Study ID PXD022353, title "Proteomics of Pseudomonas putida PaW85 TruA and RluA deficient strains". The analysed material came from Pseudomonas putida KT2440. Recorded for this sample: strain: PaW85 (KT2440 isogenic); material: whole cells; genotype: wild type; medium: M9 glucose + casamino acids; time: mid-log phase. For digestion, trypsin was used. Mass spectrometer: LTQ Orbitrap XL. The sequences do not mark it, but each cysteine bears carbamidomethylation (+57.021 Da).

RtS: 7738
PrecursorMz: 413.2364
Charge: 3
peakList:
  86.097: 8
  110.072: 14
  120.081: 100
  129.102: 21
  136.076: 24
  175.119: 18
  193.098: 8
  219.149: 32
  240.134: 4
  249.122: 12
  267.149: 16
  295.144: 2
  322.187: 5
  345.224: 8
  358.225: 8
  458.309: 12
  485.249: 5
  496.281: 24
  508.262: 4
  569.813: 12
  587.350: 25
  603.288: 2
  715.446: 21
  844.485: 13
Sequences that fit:
- VFFEKELAVR (very high, 99%)
Elemental formula: C59H92N14O15; Monoisotopic mass: 1236.6867 Da; Explained intensity: 75%; Bonds covered: 8 of 9; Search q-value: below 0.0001; Protein: Phenylalanine--tRNA ligase alpha subunit (pheS, Q88K23); Taxon: Pseudomonas putida; Neutral mass: 1236.687 Da; Order not shown by the fragments: A8-V9
Annotation:
- 86.097: L/I immonium
- 120.081: F immonium
- 175.119: y1
- 219.149: a2
- 267.149: internal FF-CO
- 295.144: internal FF
- 345.224: y3
- 358.225: y6++
- 458.309: y4
- 496.281: y8++
- 569.813: y9++
- 587.350: y5
- 715.446: y6
- 844.485: y7